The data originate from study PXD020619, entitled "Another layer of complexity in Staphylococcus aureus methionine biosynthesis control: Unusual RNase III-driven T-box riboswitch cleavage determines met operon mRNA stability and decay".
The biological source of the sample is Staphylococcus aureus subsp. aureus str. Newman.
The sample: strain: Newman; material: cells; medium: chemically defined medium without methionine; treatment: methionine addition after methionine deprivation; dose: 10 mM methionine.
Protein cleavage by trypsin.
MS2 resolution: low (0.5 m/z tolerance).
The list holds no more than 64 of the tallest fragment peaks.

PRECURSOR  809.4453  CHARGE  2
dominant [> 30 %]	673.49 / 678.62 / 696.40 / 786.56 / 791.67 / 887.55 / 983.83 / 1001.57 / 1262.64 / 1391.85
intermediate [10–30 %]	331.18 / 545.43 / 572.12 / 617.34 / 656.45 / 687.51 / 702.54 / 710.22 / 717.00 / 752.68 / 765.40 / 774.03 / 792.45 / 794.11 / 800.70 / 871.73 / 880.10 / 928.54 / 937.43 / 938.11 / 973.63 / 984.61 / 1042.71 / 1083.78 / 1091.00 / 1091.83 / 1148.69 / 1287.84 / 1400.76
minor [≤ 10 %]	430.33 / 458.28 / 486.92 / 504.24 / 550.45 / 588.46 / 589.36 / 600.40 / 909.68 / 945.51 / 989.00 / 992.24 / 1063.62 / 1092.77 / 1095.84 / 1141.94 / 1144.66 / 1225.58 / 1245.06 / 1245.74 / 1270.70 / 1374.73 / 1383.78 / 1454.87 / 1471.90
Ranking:
#1 LIENFNTLQDVLAK (prob. 99%)
Modifications: none
Formula: C73H120N18O23
Cleavages seen: 12 of 13
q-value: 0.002
Protein: Large ribosomal subunit protein uL1 (rplA, A6QEJ0)
Position in protein: 185-198
Taxon: Staphylococcus aureus
Neutral mass: 1616.876 Da
Specificity: one end was not made by the enzyme
Fragment ions:
y(3)+: 331.18
y(4)+: 430.33
y(5)+: 545.43
a(5)+: 589.36
b(5)-NH3+: 600.40
b(5)+: 617.34
y(6)-NH3+: 656.45
y(6)+: 673.49
y(12)++: 696.40
y(7)+: 786.56
prec-H2O++: 800.70
y(8)+: 887.55
b(8)-NH3+: 928.54
b(8)+: 945.51
y(9)+: 1001.57
y(10)+: 1148.69
y(11)-NH3+: 1245.74
y(11)+: 1262.64
b(11)-NH3+: 1270.70
b(11)+: 1287.84
y(12)-NH3+: 1374.73
b(12)-NH3+: 1383.78
y(12)+: 1391.85
b(12)+: 1400.76
b(13)-NH3+: 1454.87
b(13)+: 1471.90